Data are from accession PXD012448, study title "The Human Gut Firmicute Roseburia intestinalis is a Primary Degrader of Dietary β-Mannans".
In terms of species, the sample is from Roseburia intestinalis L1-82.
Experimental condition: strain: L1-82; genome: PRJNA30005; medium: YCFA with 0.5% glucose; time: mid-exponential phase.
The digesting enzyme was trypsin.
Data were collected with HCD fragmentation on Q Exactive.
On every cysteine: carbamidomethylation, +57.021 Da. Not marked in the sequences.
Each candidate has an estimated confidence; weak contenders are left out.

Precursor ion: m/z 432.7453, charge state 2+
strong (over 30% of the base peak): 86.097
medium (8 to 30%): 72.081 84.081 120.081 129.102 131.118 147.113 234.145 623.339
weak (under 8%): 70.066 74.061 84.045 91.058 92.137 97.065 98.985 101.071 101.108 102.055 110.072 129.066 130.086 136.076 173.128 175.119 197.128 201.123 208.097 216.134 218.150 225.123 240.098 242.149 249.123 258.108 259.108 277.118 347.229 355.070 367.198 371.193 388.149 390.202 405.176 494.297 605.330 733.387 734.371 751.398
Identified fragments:
147.113: y1 +K
234.145: y2 +S
347.229: y3 +L
494.297: y4 +F
623.339: y5 +E
751.398: y6 +Q
242.149: b2 +LQ
371.193: b3 +E
129.102: y1-H2O
130.086: y1-NH3
216.134: y2-H2O
605.330: y5-H2O
733.387: y6-H2O
734.371: y6-NH3
367.198: y6-H2O^2+
225.123: b2-NH3
173.128: int. LS-CO
201.123: int. LS
240.098: int. QE-H2O
249.123: int. EF-CO
258.108: int. QE
259.108: int. EF-H2O
277.118: int. EF
390.202: int. EFL
405.176: int. QEF
84.045: Imm-E-H2O
84.081: Imm-K-NH3
86.097: Imm-L/I
101.071: Imm-Q
101.108: Imm-K
102.055: Imm-E
120.081: Imm-F
Candidate sequences:
#1 LQEFLSK | 99%
Modifications: none | Formula: C40H65N9O12 | Calculated monoisotopic mass: 863.4753 Da | Matched intensity: 78% | Backbone bonds with an ion: 6 of 6 | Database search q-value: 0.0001 | Measured neutral mass: 863.476 Da | Order not shown by the fragments: none